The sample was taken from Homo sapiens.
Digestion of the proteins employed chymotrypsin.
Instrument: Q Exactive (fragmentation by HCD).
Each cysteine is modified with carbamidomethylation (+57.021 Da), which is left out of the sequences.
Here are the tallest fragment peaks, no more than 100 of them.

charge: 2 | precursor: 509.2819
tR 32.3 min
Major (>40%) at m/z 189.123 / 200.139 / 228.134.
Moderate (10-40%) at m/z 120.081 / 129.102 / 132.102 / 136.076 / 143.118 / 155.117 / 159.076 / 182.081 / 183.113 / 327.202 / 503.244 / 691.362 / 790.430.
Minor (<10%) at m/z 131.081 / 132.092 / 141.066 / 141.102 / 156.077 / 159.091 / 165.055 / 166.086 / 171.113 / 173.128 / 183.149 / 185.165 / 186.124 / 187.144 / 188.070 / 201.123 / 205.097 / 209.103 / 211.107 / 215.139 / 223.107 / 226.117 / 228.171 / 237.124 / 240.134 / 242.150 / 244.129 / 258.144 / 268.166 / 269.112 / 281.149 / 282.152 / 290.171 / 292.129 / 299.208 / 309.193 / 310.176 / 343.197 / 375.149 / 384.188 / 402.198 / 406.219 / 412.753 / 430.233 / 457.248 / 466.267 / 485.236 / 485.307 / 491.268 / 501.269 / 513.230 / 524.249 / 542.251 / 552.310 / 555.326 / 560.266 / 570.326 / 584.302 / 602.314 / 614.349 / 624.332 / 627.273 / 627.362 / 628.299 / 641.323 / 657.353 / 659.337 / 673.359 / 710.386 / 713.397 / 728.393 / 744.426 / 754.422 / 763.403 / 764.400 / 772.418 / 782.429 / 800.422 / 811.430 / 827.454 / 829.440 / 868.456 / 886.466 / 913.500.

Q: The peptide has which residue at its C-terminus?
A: That is leucine or isoleucine (L/I).

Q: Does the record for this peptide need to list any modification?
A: None to report.

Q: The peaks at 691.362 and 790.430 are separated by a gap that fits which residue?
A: Peak-to-peak difference 99.068; matches valine (V), residue mass 99.068.

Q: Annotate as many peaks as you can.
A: 131.08 int SA-CO, 132.10 y1, 141.07 int SA-H2O, 159.08 int SA, 171.11 y2-H2O, 189.12 y2, 200.14 a2, 211.11 b2-NH3, 228.13 b2, 228.17 int VK, 244.13 int KD, 290.17 y3, 299.21 a3, 309.19 b3-H2O, 310.18 b3-NH3, 327.20 b3, 343.20 y4-H2O, 375.15 int DSAT, 402.20 int KDSA, 406.22 b8-H2O++, 430.23 y5-H2O, 552.31 b5-H2O, 570.33 b5, 657.35 b6, 691.36 y7, 710.39 b7-H2O, 728.39 b7, 772.42 y8-H2O, 790.43 y8, 811.43 b8-H2O, 829.44 b8, 868.46 b9-H2O, 886.47 b9

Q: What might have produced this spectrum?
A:
1) NLVKDSATGL | confident, 99%

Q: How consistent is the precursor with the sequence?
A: We calculate m/z 509.2824, so the error is -1.0 ppm.

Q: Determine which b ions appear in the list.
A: b2, b3, b5, b6, b7, b8 and b9.

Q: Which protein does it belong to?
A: Splicing factor U2AF 65 kDa subunit (U2AF2, P26368), residues 289 to 298.